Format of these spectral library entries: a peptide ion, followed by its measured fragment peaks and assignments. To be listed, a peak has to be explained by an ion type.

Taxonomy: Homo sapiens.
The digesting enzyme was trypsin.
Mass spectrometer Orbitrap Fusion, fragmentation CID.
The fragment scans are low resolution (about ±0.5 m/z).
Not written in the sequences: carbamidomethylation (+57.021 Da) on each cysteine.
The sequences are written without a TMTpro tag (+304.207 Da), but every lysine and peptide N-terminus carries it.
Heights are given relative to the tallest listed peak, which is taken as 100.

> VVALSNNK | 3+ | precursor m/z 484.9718
340.29  26 = y3²⁺, 344.33  35 = b4²⁺,
383.82  26 = y4²⁺, 387.65  25 = b5²⁺,
435.67  14 = b6-H2O²⁺, 440.31  7 = y5²⁺,
451.33  32 = y1, 452.28  7 = y1+i,
479.24  100 = parent-H2O³⁺, 501.72  30 = b7²⁺,
548.37  4 = y2-NH3, 565.38  21 = y2,
566.35  5 = y2+i, 574.34  25 = b3,
575.33  7 = b3+i, 662.37  6 = y3-NH3,
663.38  3 = y3-NH3+i, 679.40  5 = y3,
687.47  35 = b4, 688.49  12 = b4+i,
766.44  3 = y4, 774.46  13 = b5,
775.46  7 = b5+i
How sure: 99%